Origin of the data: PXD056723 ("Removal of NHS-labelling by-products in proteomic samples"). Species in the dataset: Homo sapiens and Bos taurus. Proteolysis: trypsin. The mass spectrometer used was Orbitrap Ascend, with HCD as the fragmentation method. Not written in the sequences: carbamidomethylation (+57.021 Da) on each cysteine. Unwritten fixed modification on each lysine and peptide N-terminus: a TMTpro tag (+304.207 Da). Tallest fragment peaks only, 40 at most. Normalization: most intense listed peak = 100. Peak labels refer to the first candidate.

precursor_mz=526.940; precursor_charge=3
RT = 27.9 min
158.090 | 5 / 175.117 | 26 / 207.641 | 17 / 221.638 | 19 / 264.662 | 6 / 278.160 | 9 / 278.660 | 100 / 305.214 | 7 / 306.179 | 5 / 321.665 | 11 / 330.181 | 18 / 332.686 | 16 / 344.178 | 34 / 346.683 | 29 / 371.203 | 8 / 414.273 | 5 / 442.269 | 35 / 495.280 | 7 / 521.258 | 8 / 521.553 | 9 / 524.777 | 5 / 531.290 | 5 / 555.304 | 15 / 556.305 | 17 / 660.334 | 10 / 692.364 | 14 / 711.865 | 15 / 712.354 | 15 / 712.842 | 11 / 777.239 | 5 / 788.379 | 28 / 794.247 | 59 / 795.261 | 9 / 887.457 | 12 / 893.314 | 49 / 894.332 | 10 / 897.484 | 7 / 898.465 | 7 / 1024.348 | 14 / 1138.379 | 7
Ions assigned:
158.090 y(1)-NH3
175.117 y(1)
305.214 cleaved tag
321.665 y(5)-H2O²⁺
346.683 b(3)²⁺
521.258 precursor-NH3³⁺
524.777 b(6)²⁺
531.290 y(4)
555.304 b(2)
660.334 y(5)
692.364 b(3)
788.379 y(6)
887.457 y(7)
Putative IDs:
* YSHVQEVQER, probability 0.99
Modifications: only the fixed ones
Formula: C62[13C]7H108N18[15N]2O22
Monoisotopic mass: 1577.8123 Da
Bonds covered: 6 of 9
Residues the ladder does not order: Y1-S2, V7-E9